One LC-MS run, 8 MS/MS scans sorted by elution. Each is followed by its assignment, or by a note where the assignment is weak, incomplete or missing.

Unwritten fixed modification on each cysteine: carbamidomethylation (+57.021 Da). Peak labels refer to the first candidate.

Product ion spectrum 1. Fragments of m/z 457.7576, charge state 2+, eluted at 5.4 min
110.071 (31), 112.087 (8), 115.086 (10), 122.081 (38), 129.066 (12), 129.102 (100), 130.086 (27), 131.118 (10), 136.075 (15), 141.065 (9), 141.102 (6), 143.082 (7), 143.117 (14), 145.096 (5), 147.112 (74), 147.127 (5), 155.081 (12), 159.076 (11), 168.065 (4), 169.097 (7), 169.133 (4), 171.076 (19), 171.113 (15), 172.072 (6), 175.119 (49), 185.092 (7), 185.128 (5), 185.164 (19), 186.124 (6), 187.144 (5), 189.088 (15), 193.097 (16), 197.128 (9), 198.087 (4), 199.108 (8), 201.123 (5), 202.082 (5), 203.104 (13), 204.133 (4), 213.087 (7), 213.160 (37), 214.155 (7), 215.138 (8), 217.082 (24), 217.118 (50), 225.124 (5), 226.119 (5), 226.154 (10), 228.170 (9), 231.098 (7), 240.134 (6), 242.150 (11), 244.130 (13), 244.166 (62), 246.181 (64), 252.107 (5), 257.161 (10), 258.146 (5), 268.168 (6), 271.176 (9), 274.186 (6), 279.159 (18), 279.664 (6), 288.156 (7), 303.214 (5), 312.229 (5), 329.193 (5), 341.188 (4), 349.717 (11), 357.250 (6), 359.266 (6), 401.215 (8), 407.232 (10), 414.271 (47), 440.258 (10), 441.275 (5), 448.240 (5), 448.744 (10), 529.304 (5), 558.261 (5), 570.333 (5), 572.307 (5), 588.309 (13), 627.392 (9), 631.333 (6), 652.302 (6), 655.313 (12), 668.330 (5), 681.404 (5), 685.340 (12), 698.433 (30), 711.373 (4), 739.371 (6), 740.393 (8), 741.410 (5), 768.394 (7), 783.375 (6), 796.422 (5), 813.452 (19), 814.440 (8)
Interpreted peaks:
m/z 147.11: y1 +K
m/z 357.25: y3 +PL
m/z 627.39: y5 +NR
m/z 698.43: y6 +A
m/z 349.72: y6^2
m/z 813.45: y7 +D
m/z 407.23: y7^2
m/z 217.08: b2 +TD
m/z 558.26: b5 +ANR
m/z 655.31: b6 +P
m/z 768.39: b7 +L
m/z 129.10: y1-H2O
m/z 130.09: y1-NH3
m/z 681.40: y6-NH3
m/z 796.42: y7-NH3
m/z 189.09: a2
m/z 448.74: precursor-H2O^2
m/z 112.09: imm(R-NH3)
Best match: TDANRPLK
P(correct): 85%
Next best: something unlisted, 15%
PTMs: none
Chemical formula: C38H67N13O13
Precursor mass error: +2.8 ppm
Precursor neutral mass: 913.501 Da

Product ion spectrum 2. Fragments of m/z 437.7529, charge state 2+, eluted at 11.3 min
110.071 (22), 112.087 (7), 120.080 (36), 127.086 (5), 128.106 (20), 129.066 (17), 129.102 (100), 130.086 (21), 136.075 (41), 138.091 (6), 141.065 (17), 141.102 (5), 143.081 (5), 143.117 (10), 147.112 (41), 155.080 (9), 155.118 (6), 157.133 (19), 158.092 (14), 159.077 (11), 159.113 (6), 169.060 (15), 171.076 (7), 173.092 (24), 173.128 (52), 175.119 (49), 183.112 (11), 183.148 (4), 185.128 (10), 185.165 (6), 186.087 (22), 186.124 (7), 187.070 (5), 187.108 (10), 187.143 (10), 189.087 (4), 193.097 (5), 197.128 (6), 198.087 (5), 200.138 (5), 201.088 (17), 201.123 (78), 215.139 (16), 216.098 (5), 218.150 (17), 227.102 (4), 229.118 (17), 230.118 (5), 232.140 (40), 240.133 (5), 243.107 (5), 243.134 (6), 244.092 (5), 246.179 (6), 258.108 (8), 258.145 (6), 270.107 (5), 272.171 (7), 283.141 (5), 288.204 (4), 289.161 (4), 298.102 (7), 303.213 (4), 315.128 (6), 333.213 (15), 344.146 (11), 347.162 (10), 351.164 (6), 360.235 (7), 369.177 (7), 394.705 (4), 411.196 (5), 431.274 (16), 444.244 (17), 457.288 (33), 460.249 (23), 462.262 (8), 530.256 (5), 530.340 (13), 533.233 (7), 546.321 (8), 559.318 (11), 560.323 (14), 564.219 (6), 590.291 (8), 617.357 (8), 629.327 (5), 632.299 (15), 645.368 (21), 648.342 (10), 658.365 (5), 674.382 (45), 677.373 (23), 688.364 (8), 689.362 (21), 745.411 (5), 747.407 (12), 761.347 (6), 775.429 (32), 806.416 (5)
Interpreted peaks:
m/z 147.11: y1 +K
m/z 246.18: y2 +V
m/z 333.21: y3 +S
m/z 546.32: y5 +NV
m/z 617.36: y6 +A
m/z 674.38: y7 +G
m/z 775.43: y8 +T
m/z 201.12: b2 +VT
m/z 258.15: b3 +G
m/z 629.33: b7
m/z 129.10: y1-H2O
m/z 130.09: y1-NH3
m/z 183.11: b2-H2O
m/z 240.13: b3-H2O
m/z 173.13: a2
m/z 243.11: int. GAN
Best match: VTGANVSVK
P(correct): 95%
PTMs: none
Chemical formula: C37H67N11O13
Precursor mass error: -0.8 ppm
Precursor neutral mass: 873.491 Da

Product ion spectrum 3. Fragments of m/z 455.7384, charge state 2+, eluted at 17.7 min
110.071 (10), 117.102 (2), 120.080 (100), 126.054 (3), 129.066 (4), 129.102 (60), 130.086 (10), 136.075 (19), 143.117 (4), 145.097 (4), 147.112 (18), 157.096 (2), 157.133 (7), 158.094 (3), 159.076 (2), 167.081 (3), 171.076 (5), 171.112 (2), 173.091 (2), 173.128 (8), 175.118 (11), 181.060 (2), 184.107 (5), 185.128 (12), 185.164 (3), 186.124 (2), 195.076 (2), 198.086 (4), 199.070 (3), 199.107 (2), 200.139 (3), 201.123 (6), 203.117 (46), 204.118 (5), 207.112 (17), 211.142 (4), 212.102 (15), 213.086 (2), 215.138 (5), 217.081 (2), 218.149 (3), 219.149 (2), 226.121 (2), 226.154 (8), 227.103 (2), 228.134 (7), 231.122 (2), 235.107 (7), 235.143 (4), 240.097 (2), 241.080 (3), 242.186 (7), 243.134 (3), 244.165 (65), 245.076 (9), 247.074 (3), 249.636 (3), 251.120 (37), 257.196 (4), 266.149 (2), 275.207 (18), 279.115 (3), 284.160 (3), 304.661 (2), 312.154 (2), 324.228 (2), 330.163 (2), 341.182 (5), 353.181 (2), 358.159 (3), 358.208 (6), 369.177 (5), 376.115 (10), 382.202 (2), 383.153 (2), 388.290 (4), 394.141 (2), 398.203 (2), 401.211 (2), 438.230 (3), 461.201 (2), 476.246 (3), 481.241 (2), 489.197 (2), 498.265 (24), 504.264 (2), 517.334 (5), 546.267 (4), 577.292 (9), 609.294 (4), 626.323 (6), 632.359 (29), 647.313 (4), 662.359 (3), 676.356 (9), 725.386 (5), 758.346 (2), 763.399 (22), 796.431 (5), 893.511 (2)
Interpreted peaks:
m/z 147.11: y1 +K
m/z 275.21: y2 +K
m/z 388.29: y3 +I
m/z 517.33: y4 +E
m/z 632.36: y5 +D
m/z 763.40: y6 +M
m/z 382.20: y6^2
m/z 279.12: b2 +FM
m/z 394.14: b3 +D
m/z 129.10: y1-H2O
m/z 130.09: y1-NH3
m/z 257.20: y2-H2O
m/z 251.12: a2
m/z 358.16: int. DEI
m/z 376.12: int. MDE
m/z 489.20: int. MDEI
m/z 120.08: imm(F)
Best match: FMDEIKK
P(correct): 90%
PTMs: none
Chemical formula: C41H67N9O12S
Precursor mass error: -0.8 ppm
Precursor neutral mass: 909.462 Da

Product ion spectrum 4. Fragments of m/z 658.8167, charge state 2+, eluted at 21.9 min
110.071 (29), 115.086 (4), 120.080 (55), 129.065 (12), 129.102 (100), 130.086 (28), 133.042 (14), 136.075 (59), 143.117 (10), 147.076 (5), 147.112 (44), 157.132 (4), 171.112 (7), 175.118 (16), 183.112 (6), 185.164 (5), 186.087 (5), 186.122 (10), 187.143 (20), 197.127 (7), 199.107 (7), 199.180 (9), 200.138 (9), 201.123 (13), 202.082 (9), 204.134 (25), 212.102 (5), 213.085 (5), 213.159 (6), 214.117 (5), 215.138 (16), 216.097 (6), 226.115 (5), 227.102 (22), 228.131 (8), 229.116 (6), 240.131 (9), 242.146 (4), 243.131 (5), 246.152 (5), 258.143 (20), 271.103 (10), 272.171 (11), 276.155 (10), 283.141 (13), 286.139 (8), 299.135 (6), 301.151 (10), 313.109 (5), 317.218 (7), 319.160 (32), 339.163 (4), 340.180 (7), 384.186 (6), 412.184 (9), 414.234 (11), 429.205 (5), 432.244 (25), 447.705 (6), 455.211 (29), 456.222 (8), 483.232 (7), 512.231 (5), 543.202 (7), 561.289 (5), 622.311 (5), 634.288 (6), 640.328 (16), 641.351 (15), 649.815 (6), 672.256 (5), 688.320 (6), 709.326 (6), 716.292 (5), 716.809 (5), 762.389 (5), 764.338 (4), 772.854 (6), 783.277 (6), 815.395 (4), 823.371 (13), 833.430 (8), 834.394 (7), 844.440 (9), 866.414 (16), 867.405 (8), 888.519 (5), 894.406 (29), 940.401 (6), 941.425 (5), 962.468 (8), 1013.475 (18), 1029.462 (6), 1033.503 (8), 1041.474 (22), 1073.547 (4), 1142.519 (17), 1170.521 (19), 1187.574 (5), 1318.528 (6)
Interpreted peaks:
m/z 147.11: y1 +K
m/z 276.16: y2 +E
m/z 834.39: y7
m/z 483.23: b3 +YYR
m/z 709.33: b5 +PE
m/z 823.37: b6 +N
m/z 412.18: b6^2
m/z 894.41: b7 +A
m/z 447.71: b7^2
m/z 1041.47: b8 +F
m/z 1170.52: b9 +E
m/z 129.10: y1-H2O
m/z 130.09: y1-NH3
m/z 258.14: y2-H2O
m/z 512.23: b8-H2O^2
m/z 299.14: a2
m/z 866.41: a7
m/z 1013.48: a8
m/z 1142.52: a9
m/z 649.82: precursor-H2O^2
m/z 120.08: imm(F)
m/z 136.08: imm(Y)
Best match: YYRPENAFEK
P(correct): 80%
Next best: something unlisted, 20%
Precursor neutral mass: 1315.619 Da

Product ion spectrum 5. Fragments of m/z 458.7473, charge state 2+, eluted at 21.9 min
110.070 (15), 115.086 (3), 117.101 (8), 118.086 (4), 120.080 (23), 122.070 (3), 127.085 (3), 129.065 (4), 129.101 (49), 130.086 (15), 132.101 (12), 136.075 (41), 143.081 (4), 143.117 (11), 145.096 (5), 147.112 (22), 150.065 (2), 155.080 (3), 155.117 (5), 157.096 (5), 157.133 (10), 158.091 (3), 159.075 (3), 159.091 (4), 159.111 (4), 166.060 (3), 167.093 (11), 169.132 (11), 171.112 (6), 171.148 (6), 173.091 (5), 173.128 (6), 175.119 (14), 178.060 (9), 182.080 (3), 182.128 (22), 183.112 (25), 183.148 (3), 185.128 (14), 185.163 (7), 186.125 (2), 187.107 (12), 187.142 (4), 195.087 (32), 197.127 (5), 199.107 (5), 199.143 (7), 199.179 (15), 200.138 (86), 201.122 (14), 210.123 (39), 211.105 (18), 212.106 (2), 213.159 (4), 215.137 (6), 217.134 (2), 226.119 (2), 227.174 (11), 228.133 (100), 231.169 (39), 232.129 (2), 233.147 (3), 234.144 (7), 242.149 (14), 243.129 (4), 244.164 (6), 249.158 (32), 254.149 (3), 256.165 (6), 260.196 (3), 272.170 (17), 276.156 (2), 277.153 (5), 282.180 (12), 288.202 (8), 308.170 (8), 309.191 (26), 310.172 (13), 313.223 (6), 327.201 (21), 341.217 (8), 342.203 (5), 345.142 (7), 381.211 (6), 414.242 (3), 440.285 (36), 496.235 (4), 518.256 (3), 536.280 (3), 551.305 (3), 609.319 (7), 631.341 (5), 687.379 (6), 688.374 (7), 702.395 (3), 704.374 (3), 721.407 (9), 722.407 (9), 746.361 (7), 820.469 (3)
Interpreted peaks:
m/z 147.11: y1 +K
m/z 234.14: y2 +S
m/z 381.21: y3 +F
m/z 496.24: y4 +D
m/z 609.32: y5 +I
m/z 722.41: y6 +I
m/z 195.09: b2 +GH
m/z 308.17: b3 +I
m/z 536.28: b5 +ID
m/z 129.10: y1-H2O
m/z 130.09: y1-NH3
m/z 167.09: a2
m/z 110.07: imm(H)
m/z 120.08: imm(F)
Best match: GHIIDFSK
P(correct): 85%
Next best: something unlisted, 15%
PTMs: none
Chemical formula: C42H65N11O12
Precursor mass error: -1.5 ppm
Precursor neutral mass: 915.480 Da

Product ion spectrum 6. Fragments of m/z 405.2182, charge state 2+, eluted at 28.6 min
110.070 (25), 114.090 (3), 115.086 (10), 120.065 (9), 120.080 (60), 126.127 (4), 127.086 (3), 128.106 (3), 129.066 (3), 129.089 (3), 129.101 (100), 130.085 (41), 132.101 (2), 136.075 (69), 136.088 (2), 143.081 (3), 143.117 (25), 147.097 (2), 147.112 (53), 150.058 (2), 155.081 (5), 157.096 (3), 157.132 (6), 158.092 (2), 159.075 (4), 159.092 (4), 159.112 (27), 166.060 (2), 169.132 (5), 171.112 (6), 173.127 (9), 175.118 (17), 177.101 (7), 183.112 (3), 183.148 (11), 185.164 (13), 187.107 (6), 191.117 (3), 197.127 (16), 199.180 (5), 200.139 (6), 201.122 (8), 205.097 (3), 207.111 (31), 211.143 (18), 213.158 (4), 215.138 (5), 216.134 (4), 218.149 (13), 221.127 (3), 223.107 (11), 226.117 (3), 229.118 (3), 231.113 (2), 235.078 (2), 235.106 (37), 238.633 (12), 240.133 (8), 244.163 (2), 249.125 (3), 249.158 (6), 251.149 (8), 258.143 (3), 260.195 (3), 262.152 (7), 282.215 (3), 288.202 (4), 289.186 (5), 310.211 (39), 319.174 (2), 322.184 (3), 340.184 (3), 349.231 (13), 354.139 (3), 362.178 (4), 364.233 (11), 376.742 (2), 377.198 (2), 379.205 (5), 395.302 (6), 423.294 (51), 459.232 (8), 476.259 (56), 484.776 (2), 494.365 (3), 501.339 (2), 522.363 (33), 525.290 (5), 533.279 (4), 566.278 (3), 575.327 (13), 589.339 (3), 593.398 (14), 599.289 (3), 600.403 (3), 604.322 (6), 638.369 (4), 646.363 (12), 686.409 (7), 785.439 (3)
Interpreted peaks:
m/z 175.12: y1 +R
m/z 322.18: y2 +F
m/z 379.21: y3 +G
m/z 476.26: y4 +P
m/z 238.63: y4^2
m/z 575.33: y5 +V
m/z 646.36: y6 +A
m/z 235.11: b2 +YA
m/z 158.09: y1-NH3
m/z 362.18: y3-NH3
m/z 459.23: y4-NH3
m/z 207.11: a2
m/z 120.08: imm(F)
m/z 136.08: imm(Y)
Best match: YAVPGFR
P(correct): 95%
PTMs: none
Chemical formula: C39H56N10O9
Precursor mass error: -1.6 ppm
Precursor neutral mass: 808.422 Da

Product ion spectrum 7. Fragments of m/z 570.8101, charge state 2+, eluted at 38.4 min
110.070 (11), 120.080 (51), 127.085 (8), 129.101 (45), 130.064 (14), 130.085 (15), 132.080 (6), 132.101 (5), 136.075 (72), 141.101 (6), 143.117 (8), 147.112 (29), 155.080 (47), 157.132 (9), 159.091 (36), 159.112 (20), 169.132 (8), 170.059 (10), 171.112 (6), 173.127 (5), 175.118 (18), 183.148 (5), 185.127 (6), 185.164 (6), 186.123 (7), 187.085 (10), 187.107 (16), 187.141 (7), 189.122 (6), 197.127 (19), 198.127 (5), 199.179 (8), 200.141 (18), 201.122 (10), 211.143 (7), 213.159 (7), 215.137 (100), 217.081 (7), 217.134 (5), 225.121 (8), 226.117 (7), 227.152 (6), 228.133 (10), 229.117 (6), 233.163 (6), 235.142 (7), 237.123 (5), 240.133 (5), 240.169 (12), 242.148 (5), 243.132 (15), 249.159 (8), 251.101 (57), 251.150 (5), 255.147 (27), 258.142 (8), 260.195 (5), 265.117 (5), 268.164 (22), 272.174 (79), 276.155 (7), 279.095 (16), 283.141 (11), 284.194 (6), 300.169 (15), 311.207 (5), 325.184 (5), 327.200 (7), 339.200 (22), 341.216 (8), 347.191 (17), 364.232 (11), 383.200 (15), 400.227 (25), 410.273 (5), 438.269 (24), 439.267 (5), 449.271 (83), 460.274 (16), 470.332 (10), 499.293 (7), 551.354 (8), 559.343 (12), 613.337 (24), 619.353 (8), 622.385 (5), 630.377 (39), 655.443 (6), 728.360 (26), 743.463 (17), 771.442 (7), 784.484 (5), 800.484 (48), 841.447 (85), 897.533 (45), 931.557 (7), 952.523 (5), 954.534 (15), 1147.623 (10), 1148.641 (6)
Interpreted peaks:
m/z 175.12: y1 +R
m/z 400.23: y4 +PGA
m/z 499.29: y5 +V
m/z 613.34: y6 +N
m/z 728.36: y7 +D
m/z 841.45: y8 +L
m/z 954.53: y9 +I
m/z 300.17: b2 +WI
m/z 383.20: y4-NH3
m/z 272.17: a2
m/z 226.12: int. PGA
m/z 325.18: int. VPGA
m/z 159.09: imm(W)
Best match: WILDNVPGAR
P(correct): 98%
PTMs: none
Chemical formula: C52H81N15O14
Precursor mass error: -2.7 ppm
Precursor neutral mass: 1139.606 Da
Likely co-fragmented peptide: DYVSVSEFEGKPILK/3 at m/z 570.97, with y1 147.11, y2 260.20, b2 279.10, y4 470.33, y6 655.44, y7 784.48, y8 931.56, y10 1147.62

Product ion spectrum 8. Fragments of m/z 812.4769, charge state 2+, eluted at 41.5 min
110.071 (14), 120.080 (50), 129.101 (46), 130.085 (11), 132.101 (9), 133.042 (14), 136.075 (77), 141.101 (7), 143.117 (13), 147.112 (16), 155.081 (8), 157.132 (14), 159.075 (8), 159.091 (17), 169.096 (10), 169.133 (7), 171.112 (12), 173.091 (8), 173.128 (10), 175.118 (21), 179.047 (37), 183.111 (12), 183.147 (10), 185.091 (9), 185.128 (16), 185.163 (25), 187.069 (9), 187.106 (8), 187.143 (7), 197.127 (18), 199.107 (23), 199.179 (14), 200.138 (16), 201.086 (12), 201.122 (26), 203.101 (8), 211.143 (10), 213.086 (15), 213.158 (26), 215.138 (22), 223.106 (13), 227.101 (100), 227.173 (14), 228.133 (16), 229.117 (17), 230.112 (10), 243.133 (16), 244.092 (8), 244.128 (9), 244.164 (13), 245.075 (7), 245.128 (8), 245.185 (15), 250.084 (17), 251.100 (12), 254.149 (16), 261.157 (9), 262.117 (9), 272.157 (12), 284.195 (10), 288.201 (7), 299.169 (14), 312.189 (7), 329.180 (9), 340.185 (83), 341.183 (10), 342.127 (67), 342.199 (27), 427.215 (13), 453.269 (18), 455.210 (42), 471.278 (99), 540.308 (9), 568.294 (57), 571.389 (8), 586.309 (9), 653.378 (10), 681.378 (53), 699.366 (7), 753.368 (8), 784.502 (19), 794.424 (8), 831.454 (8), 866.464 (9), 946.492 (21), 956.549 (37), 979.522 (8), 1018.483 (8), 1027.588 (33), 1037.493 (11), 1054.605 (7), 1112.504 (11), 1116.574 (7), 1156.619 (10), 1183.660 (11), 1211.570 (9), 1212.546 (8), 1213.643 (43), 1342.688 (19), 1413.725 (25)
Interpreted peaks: -
Best match: no peptide assigned
Precursor neutral mass: 1622.939 Da

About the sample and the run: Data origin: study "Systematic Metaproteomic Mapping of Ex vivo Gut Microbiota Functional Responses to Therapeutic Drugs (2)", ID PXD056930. The sample: organism: human gut metagenome; material: feces (ex vivo cultured gut microbiota). The digest was prepared with trypsin. The peptide ions were fragmented by HCD; the mass spectrometer was Orbitrap Exploris 480.